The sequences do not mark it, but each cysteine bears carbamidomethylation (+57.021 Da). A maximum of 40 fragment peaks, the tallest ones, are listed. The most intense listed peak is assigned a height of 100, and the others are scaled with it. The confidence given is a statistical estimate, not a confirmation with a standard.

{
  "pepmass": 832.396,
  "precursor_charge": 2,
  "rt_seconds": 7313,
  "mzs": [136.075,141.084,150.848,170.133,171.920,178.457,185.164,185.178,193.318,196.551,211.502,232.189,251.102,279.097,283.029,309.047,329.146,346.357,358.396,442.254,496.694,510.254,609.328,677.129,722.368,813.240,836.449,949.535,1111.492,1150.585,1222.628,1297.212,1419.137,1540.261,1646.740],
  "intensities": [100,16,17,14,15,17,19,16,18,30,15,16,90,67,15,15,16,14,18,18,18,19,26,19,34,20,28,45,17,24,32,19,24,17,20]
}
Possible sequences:
- DYYSGEILNVDFTK (confidence 0.90)
Chemical formula: C76H110N16O26 | Theoretical neutral mass: 1662.7777 Da | Cleavages seen: 6 of 13 | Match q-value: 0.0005 | Observed mass: 1662.777 Da
Assignments: 136.075 -> imm(Y) | 251.102 -> a_2 | 279.097 -> b_2 | 329.146 -> internal-NVD | 510.254 -> y_4 | 609.328 -> y_5 | 836.449 -> y_7 | 949.535 -> y_8 | 1222.628 -> y_11

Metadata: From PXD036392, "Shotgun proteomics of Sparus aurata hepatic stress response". Material from Sparus aurata was analysed. The digestion used trypsin. Spectra were acquired on Q Exactive.